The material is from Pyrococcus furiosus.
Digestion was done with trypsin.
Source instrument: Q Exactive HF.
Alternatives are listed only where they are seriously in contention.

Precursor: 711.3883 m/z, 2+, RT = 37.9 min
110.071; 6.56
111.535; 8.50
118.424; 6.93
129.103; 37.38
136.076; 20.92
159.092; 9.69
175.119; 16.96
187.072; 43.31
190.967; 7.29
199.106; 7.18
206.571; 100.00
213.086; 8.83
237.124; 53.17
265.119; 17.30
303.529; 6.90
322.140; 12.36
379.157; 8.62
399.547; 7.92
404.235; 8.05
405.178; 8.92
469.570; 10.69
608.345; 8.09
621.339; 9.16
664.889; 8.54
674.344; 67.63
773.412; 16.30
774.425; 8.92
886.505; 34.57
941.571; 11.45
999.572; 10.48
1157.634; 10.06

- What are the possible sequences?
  {"TYGTILVPSSLDR": 0.99}

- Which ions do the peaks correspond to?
  immonium Y (136.076); y1 (175.119); a2 (237.124); b2 (265.119); b3 (322.140); b4-H2O (405.178); y6 (674.344); y7 (773.412); y8 (886.505); y9 (999.572); y11 (1157.634)